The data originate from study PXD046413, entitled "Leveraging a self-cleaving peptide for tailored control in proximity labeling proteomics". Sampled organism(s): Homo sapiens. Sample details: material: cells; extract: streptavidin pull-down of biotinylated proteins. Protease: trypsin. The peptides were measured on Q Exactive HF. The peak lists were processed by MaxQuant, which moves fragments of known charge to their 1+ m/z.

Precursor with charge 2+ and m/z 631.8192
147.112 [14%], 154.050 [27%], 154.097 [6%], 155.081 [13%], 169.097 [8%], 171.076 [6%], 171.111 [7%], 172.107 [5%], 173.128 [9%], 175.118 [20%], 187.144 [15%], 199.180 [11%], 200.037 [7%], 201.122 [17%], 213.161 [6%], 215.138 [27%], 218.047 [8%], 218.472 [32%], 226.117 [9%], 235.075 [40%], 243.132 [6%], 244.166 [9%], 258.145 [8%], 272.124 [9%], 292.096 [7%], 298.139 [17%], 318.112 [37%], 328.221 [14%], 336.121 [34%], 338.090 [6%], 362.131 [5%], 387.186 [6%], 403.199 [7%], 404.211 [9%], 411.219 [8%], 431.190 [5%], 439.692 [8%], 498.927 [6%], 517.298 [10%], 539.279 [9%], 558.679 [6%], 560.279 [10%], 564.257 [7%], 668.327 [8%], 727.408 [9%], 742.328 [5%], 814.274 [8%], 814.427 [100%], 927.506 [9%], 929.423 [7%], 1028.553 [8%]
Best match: SM[Oxidation]TLPAELQEK
Assignment confidence: 99%
Mods: oxidation on M2
Molecular formula: C53H91N13O20S
Mass error: +1.1 ppm
Explained intensity: 57%
Backbone bonds with an ion: 6 of 10
Neutral mass: 1261.624 Da
Peptide ends: one end was not made by the enzyme
Order taken from the database: S1-M2, P5-E7, Q9-E10
Annotation: 814.427 is y_7; 235.075 is b_2; 318.112 is b_3-H2O; 336.121 is b_3; 215.138 is int(TL); 298.139 is int(PAE); 187.144 is int(TL-CO); 147.112 is y_1; 517.298 is y_4; 927.506 is y_8; 539.279 is int(PAELQ); 404.211 is y_3; 272.124 is b_3-CH4SO; 411.219 is int(LPAE); 169.097 is int(PA); 1028.553 is y_9; 668.327 is int(PAELQE); 258.145 is y_2-H2O; 171.076 is b_2-CH4SO; 387.186 is y_3-NH3; 243.132 is int(EL); 431.190 is b_4-H2O